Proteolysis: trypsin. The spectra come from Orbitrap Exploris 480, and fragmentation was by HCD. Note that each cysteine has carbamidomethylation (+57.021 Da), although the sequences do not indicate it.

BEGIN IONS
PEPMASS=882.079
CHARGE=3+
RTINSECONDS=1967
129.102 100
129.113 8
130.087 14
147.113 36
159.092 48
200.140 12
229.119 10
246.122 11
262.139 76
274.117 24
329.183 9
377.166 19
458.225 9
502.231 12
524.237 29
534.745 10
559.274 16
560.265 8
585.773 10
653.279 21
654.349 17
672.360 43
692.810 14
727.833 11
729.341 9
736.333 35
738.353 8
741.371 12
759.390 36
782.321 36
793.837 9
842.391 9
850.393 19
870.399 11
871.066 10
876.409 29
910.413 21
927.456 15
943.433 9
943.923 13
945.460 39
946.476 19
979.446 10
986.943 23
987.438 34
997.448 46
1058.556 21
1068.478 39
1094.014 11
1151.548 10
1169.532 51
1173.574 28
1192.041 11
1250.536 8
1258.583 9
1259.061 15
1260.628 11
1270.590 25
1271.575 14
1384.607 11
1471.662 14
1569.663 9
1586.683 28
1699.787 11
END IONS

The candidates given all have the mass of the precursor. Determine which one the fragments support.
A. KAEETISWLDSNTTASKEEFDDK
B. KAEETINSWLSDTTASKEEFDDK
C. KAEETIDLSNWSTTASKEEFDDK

KAEETISWLDSNTTASKEEFDDK (A). b and y ions matched: 36 for A, 22 for B and 22 for C.

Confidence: 0.99
Assignments: 129.10 is y1-H2O, 262.14 is y2, 1169.53 is y10, 159.09 is W immonium, 997.45 is y8, 672.36 is b6, 1068.48 is y9, 945.46 is b8, 147.11 is y1, 759.39 is b7, 782.32 is y6, 736.33 is y13++, 987.44 is y17++ 13C, 876.41 is parent-NH3+++, 524.24 is y4, 1173.57 is b10, 1586.68 is y14, 1270.59 is y11, 274.12 is int. SW, 986.94 is y17++, 910.41 is y7, 1058.56 is b9, 653.28 is y5, 377.17 is y3, 850.39 is y15++, 654.35 is b6-H2O, 559.27 is b5, 927.46 is b8-H2O, 130.09 is y1-NH3, 1471.66 is y13, 692.81 is y12++, 741.37 is b7-H2O, 502.23 is int. SWLD, 200.14 is b2, 1192.04 is b21++, 1094.01 is y19++, 246.12 is int. SW-CO, 1384.61 is y12, 1699.79 is y15, 1260.63 is b11, 229.12 is int. LD, 534.75 is y9++, 979.45 is y8-H2O, 793.84 is y14++, 1258.58 is y22++, 458.23 is b4, 329.18 is b3, 729.34 is b13-H2O++, 1569.66 is y14-NH3, 943.43 is y16++, 738.35 is b13++